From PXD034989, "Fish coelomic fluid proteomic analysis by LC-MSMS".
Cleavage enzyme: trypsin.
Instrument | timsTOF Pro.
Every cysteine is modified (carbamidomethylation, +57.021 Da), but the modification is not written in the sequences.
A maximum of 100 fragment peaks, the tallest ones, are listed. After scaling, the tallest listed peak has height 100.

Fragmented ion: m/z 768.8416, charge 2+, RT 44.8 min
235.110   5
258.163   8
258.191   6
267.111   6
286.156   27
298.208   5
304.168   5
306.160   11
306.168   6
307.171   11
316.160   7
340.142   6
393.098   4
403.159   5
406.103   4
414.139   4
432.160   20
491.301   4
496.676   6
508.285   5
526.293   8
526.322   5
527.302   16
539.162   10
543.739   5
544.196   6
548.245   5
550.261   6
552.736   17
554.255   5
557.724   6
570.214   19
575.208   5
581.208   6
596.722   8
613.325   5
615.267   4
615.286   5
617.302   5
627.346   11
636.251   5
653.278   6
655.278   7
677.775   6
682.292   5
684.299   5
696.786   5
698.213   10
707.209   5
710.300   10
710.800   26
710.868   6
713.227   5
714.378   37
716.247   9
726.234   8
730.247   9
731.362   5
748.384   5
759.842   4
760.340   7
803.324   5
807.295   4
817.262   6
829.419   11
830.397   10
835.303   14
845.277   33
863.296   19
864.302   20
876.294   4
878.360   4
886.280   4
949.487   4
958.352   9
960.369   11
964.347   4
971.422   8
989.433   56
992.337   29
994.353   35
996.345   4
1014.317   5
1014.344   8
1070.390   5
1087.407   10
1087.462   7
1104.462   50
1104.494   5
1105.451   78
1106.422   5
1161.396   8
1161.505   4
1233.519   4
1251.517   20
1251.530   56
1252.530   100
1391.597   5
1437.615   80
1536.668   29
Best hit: VWFDCDSTHEIK - 99%
Formula: C68H97N17O22S
Precursor mass error: -1.8 ppm
Explained intensity: 37%
Bond coverage: 8 of 11
Source protein: Complement factor H-like (LOC115170075, A0A674CVR4)
Protein positions: 122-133
Ion assignments: 258.163 is a2; 286.156 is b2; 508.285 is y4-H2O; 526.293 is y4; 543.739 is y9-H2O 2+; 548.245 is b4; 552.736 is y9 2+; 627.346 is y5; 710.300 is y11-H2O 2+; 710.800 is y11-NH3 2+; 714.378 is y6; 759.842 is precursor-H2O 2+; 760.340 is precursor-NH3 2+; 829.419 is y7; 971.422 is y8-H2O; 989.433 is y8; 1104.462 is y9; 1233.519 is y10-H2O; 1251.530 is y10; 1437.615 is y11; 1536.668 is precursor